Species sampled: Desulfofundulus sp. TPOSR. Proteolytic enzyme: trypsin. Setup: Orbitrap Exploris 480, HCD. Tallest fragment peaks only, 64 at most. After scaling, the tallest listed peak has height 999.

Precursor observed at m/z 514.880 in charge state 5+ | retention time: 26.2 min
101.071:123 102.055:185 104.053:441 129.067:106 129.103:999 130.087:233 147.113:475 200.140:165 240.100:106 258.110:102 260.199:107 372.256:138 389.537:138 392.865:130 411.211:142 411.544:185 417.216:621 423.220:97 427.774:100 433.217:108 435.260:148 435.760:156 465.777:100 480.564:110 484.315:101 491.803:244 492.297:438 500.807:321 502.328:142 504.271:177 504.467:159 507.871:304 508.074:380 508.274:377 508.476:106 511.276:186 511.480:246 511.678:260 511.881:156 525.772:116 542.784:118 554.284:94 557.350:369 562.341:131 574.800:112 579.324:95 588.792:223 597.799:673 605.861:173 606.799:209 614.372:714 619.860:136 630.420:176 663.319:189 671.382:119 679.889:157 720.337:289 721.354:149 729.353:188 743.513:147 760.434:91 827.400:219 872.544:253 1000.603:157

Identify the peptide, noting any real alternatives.
  EQKPGRKEDGSMNLQEIKELIK | 0.99

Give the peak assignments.
immonium Q at 101.071; a1 at 102.055; immonium M at 104.053; y1-H2O at 129.103; y1-NH3 at 130.087; y1 at 147.113; b2-H2O at 240.100; b2 at 258.110; y2 at 260.199; y6++ at 372.256; y7-H2O++ at 427.774; y4-H2O at 484.315; y8-H2O++ at 491.803; y8-NH3++ at 492.297; y8++ at 500.807; y4 at 502.328; prec-H2O^5 at 511.276; prec-NH3^5 at 511.480; prec-NH3^5 iso1 at 511.678; prec-NH3^5 iso2 at 511.881; b9-H2O++ at 525.772; b10-H2O++ at 554.284; y9++ at 557.350; b11-H2O++ at 597.799; y10-NH3++ at 605.861; b11++ at 606.799; y10++ at 614.372; y5 at 630.420; b12-H2O++ at 663.319; y11-NH3++ at 671.382; y11++ at 679.889; b13-H2O++ at 720.337; b13++ at 729.353; y6 at 743.513; y7 at 872.544; y8 at 1000.603

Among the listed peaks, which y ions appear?
y1, y2, y4, y5, y6, y7, y8, y9, y10 and y11.